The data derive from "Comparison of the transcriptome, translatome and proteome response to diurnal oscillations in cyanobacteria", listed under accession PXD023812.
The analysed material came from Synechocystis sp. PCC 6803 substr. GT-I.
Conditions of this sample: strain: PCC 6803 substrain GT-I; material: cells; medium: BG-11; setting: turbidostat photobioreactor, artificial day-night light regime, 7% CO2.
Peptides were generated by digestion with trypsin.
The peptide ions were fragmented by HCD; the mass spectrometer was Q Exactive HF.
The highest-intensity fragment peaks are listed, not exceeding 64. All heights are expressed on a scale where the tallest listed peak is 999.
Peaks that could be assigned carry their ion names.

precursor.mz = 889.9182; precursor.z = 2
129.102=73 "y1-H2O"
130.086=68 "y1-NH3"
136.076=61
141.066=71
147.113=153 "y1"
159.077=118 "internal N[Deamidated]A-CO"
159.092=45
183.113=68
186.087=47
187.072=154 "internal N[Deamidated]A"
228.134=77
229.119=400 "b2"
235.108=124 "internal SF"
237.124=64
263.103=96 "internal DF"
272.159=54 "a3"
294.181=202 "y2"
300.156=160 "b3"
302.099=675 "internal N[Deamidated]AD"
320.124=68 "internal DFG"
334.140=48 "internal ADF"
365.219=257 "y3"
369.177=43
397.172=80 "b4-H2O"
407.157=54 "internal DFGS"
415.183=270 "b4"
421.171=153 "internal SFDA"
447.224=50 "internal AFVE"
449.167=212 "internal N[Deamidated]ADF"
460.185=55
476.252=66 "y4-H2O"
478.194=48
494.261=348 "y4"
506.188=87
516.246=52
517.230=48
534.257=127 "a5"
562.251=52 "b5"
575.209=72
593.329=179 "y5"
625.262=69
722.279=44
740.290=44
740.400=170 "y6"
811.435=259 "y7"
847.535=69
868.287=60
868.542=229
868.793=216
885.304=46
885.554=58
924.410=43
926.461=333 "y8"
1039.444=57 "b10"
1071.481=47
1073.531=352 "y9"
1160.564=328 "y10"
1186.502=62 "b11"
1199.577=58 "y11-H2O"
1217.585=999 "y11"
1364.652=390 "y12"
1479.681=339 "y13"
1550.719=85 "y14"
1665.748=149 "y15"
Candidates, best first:
1) IN[Deamidated]ADFGSFDAFVEAFK, probability 0.98
Formula: C84H115N17O26 | Error: +1.1 ppm | Matched intensity: 82% | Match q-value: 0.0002